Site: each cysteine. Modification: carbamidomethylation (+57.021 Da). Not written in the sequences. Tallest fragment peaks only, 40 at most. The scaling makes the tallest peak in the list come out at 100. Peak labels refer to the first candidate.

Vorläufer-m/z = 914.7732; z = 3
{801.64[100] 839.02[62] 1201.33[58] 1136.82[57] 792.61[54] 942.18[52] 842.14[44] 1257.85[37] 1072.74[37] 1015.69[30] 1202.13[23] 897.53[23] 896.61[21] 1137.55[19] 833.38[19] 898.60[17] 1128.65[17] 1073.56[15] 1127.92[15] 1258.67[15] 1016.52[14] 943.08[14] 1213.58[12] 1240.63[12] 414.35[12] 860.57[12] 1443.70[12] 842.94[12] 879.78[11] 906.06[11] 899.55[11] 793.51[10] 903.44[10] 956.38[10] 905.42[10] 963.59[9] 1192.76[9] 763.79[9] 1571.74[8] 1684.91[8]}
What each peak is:
m/z 763.79: y15^2
m/z 792.61: y16^2
m/z 842.14: y17^2
m/z 942.18: y19^2
m/z 1015.69: y20^2
m/z 1072.74: y21^2
m/z 1136.82: y22^2
m/z 1201.33: y23^2
m/z 1257.85: y24^2
m/z 839.02: y24^3
m/z 860.57: b7
m/z 905.42: y9-H2O
Shortlist:
1. DILEQNFSIVGDDGTSKEASSGTLMK (highly likely)
Elemental formula: C115H188N30O45S
Calculated monoisotopic mass: 2741.3066 Da
Mass error: -3.2 ppm
Share of listed intensity explained: 50%
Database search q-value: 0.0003
Precursor neutral mass: 2741.298 Da
Order not fixed by the main ion series: D1-I2, S8-I9, D12-K26

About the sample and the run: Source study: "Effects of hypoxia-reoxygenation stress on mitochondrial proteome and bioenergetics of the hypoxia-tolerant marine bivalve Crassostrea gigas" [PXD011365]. The biological material was derived from Magallana gigas. Sample conditions: material: gill mitochondria; extract: phosphoprotein-enriched mitochondrial proteins. Peptides were produced with trypsin as the protease. The fragment scans are low resolution (about ±0.5 m/z).